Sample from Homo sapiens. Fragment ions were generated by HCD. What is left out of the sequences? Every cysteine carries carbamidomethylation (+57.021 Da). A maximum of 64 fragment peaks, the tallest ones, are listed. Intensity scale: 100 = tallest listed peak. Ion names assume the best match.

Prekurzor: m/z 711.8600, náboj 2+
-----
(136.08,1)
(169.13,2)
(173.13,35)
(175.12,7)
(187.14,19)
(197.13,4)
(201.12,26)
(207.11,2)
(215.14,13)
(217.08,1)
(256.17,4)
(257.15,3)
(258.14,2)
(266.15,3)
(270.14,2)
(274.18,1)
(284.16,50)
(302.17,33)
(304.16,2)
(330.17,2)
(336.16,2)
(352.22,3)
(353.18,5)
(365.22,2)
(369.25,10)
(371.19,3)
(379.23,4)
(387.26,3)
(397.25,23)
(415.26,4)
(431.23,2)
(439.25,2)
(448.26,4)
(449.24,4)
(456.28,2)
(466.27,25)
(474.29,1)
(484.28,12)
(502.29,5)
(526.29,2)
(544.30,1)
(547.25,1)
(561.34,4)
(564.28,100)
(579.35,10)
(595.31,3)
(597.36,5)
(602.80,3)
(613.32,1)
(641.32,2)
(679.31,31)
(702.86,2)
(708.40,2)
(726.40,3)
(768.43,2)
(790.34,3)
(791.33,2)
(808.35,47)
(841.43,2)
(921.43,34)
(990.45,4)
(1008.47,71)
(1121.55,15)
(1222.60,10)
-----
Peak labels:
175.12 → y1
304.16 → y2
564.28 → y4
679.31 → y5
808.35 → y6
921.43 → y7
1008.47 → y8
1121.55 → y9
1222.60 → y10
201.12 → b2
302.17 → b3
415.26 → b4
502.29 → b5
547.25 → y4-NH3
790.34 → y6-H2O
791.33 → y6-NH3
990.45 → y8-H2O
602.80 → y10-H2O^2+
284.16 → b3-H2O
397.25 → b4-H2O
484.28 → b5-H2O
597.36 → b6-H2O
726.40 → b7-H2O
841.43 → b8-H2O
173.13 → a2
274.18 → a3
387.26 → a4
474.29 → a5
702.86 → precursor-H2O^2+
187.14 → LT-CO internal
197.13 → LT-H2O internal
215.14 → LT internal
330.17 → SLE internal
136.08 → Y immonium
Sequence: SLTLSLEDPYER - 99%
Mods: none
Molecular formula: C62H99N15O23
Monoisotopic mass: 1421.7038 Da
Mass error: +1.1 ppm
Intensity explained: 84%
Bond coverage: 9 of 11
From protein: Protein zyg-11 homolog B (ZYG11B, Q9C0D3)
Order not fixed by the main ion series: S1-L2, P9-Y10